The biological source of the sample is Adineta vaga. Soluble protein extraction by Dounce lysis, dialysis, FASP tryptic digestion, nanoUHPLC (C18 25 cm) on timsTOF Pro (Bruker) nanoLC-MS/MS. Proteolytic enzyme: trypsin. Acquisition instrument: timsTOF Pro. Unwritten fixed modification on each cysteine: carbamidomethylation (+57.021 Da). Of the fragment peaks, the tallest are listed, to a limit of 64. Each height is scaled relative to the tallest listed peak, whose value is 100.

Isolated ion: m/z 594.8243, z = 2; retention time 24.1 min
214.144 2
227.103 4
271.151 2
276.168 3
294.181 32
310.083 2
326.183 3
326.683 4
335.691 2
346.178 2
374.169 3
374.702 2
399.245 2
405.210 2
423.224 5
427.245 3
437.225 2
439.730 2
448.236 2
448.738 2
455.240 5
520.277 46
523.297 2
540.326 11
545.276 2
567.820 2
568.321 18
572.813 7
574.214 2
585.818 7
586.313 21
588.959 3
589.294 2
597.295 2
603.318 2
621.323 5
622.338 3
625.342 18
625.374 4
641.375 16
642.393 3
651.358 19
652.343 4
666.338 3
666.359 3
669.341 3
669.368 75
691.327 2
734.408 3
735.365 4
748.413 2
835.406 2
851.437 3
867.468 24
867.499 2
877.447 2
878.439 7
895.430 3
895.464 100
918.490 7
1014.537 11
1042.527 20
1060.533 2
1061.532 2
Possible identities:
* RNPSLTPEFK (prob. 99%)
PTMs: none; Error: +3.5 ppm; Matched intensity: 82%; Bond coverage: 7 of 9; Precursor neutral mass: 1187.634 Da; Residues the ladder does not order: R1-N2, P3-S4
Peak labels: 227.103 -> int PE; 271.151 -> b2; 294.181 -> y2; 326.183 -> b6-H2O^2; 374.169 -> int PEF; 405.210 -> y3-H2O; 423.224 -> y3; 427.245 -> a4; 437.225 -> b4-H2O; 448.236 -> b8^2; 448.738 -> b8^2+i; 455.240 -> b4; 520.277 -> y4; 540.326 -> a5; 568.321 -> b5; 585.818 -> precursor-H2O^2; 586.313 -> precursor-NH3^2; 603.318 -> y5-H2O; 621.323 -> y5; 641.375 -> a6; 651.358 -> b6-H2O; 652.343 -> b6-NH3; 669.368 -> b6; 734.408 -> y6; 748.413 -> b7-H2O; 867.468 -> a8; 877.447 -> b8-H2O; 878.439 -> b8-NH3; 895.464 -> b8; 918.490 -> y8; 1014.537 -> y9-H2O; 1042.527 -> b9